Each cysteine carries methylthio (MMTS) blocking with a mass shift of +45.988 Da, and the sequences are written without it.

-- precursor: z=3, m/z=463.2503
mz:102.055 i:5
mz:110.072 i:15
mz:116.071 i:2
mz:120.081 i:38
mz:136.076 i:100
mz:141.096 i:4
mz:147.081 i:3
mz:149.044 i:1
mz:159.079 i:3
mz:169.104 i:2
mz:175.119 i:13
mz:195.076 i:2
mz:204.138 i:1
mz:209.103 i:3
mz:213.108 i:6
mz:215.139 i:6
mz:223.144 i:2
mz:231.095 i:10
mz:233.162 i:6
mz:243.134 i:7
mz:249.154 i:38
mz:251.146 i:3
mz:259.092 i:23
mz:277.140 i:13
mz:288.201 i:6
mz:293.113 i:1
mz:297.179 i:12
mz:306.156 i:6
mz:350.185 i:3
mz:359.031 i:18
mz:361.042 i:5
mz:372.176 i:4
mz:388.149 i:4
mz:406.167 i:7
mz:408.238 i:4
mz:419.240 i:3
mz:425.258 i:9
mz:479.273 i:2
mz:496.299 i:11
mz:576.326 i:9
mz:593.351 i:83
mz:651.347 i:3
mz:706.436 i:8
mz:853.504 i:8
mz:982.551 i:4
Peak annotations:
175.119  y1 +R
288.201  y2 +L
425.258  y3 +H
496.299  y4 +A
593.351  y5 +P
297.179  y5^2
706.436  y6 +I
853.504  y7 +F
982.551  y8 +E
408.238  y3-NH3
479.273  y4-NH3
576.326  y5-NH3
209.103  internal-AH
215.139  internal-LE-CO
243.134  internal-LE
259.092  internal-EE
306.156  internal-PAH
372.176  internal-LEE
419.240  internal-IPAH
102.055  imm. E
110.072  imm. H
120.081  imm. F
136.076  imm. Y
Leading candidate: YLEEFIPAHLR
Confidence in the match: 99%
Modifications: none
Calculated mass: 1386.7296 Da
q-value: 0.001

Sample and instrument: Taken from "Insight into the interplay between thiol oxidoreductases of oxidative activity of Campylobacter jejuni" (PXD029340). The sample was taken from Campylobacter jejuni subsp. jejuni 81116. Sample conditions: strain: 81116; genome: CP000814; material: cells; extract: periplasmic proteins (osmotic shock, TCA precipitation); medium: BHI with 5% fetal bovine serum; time: 16-18 h; setting: microaerobic, 37 °C. Proteolysis was carried out with trypsin. Instrument of acquisition: Q Exactive.